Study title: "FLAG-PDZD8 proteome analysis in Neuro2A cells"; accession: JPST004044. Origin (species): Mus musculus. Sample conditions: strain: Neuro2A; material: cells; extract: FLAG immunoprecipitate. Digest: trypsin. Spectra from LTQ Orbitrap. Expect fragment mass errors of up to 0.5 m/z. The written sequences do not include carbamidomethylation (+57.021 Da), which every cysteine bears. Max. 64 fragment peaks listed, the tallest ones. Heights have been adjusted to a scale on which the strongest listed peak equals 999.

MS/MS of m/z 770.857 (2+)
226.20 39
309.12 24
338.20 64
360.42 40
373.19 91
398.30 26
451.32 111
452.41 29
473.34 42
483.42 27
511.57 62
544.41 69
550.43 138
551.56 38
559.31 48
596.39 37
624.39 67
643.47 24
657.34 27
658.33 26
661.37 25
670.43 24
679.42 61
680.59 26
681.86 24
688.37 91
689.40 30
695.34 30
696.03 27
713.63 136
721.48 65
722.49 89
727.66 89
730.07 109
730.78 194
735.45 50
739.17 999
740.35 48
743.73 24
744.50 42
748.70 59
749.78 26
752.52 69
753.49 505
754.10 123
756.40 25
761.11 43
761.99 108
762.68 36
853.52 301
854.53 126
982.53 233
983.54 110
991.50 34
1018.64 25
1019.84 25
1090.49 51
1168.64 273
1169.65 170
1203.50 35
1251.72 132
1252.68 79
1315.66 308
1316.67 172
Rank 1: PQM[Oxidation]WESSEVLYR (almost certain, 99%)
Elemental formula: C68H101N17O22S | Monoisotopic mass: 1539.7028 Da | Share of listed intensity explained: 47% | Bonds covered: 9 of 11 | Protein match: PDZ domain-containing protein 8 (Pdzd8, B9EJ80) | Residues: 669-680 | Organism: Mus musculus | Neutral mass: 1539.699 Da | Stretches of unproven order: Y11-R12
Peaks accounted for: 226.20 b2 | 338.20 y2 | 373.19 b3 | 451.32 y3 | 452.41 y3 iso1 | 550.43 y4 | 551.56 y4 iso1 | 559.31 b4 | 661.37 y5-H2O | 670.43 b5-H2O | 679.42 y5 | 680.59 y5 iso1 | 688.37 b5 | 689.40 b5 iso1 | 713.63 y11-H2O^2 | 722.49 y11^2 | 761.99 precursor-H2O^2 | 853.52 y7 | 854.53 y7 iso1 | 982.53 y8 | 983.54 y8 iso1 | 991.50 b8 | 1090.49 b9 | 1168.64 y9 | 1169.65 y9 iso1 | 1203.50 b10 | 1315.66 y10 | 1316.67 y10 iso1